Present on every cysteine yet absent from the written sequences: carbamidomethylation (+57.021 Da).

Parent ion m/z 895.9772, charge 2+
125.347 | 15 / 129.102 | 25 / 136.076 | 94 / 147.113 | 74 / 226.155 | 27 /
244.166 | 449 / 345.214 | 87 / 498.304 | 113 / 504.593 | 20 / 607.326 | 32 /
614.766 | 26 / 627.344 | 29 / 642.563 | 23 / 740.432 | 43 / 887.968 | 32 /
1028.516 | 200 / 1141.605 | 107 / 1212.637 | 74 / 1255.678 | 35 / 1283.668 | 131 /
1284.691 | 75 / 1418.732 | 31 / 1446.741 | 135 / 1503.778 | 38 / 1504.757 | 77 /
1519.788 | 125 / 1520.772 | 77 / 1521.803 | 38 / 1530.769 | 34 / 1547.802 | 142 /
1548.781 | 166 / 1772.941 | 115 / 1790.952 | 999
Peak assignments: 147.113 y1 | 244.166 y2 | 345.214 y3 | 498.304 b4 | 627.344 b5 | 740.432 b6 | 1028.516 b8 | 1141.605 b9 | 1212.637 b10 | 1283.668 b11 | 1446.741 b12 | 1547.802 b13 | 129.102 y1-H2O | 226.155 y2-H2O | 1530.769 b13-NH3 | 1255.678 a11 | 1519.788 a13 | 1790.952 precursor | 136.076 imm Y
ID: RLIDEICQIAAYTPK, probability 0.99
Modifications: only the fixed ones
Chemical formula: C79H131N21O24S
Calculated monoisotopic mass: 1789.9397 Da
Error: +0.1 ppm
Backbone bonds with an ion: 10 of 14
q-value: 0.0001
Precursor neutral mass: 1789.940 Da
Order not shown by the fragments: R1-D4, C7-Q8

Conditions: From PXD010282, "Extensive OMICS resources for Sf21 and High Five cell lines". The study covers Spodoptera frugiperda and Trichoplusia ni. Experimental condition: strain: High Five; material: cells; extract: tryptic peptides, high pH reversed-phase prefractionated; method: MaxQuant Andromeda peak list, HCD FTMS. Proteins were digested with trypsin. Fragments with a clear isotope pattern were recalculated as singly charged ions.